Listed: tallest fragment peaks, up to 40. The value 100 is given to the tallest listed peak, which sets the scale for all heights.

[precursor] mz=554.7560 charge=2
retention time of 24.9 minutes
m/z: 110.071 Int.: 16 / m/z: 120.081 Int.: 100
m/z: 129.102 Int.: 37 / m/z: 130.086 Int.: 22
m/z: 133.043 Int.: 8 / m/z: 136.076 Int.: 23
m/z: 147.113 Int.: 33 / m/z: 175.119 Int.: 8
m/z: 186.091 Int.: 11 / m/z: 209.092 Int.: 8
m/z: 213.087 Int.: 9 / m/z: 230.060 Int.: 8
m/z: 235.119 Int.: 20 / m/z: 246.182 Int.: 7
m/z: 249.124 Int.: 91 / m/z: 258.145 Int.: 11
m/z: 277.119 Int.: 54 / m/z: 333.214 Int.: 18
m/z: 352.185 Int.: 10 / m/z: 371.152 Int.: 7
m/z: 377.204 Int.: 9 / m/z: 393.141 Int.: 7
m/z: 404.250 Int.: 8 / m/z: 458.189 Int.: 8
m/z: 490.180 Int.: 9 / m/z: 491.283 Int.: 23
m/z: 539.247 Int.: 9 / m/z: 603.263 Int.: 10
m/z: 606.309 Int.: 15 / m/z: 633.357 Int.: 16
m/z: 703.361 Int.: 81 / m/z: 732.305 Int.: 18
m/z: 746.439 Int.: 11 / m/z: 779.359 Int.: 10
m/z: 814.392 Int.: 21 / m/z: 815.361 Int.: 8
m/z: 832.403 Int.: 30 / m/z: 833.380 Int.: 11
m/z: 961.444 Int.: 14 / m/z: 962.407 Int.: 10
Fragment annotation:
147.113: y1 +K
377.204: y3 +TE
779.359: y6 +C[Carbamidomethyl]LE
490.180: b4
603.263: b5 +L
732.305: b6 +E
129.102: y1-H2O
130.086: y1-NH3
258.145: y2-H2O
133.043: imm. C(cam)
Interpretation: M[Oxidation]T[Dehydrated]VC[Carbamidomethyl]LETEK, probability 85%
PTMs: oxidation on M1, dehydration on T2 and carbamidomethylation on C4
Error: +3.1 ppm
Bonds covered: 5 of 8
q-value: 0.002
Protein match: Biliverdin reductase A (BLVRA, P53004)
Position in protein: 201-209

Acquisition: The material is from Homo sapiens. The sample: strain: HEK293T; material: cells; genotype: overexpression of Flag-tagged Amuc_2172; treatment: bait: Flag-Amuc_2172; extract: anti-Flag immunoprecipitation. The peptides come from proteins digested with trypsin. The instrument in this experiment was Orbitrap Fusion Lumos; ions were fragmented by HCD.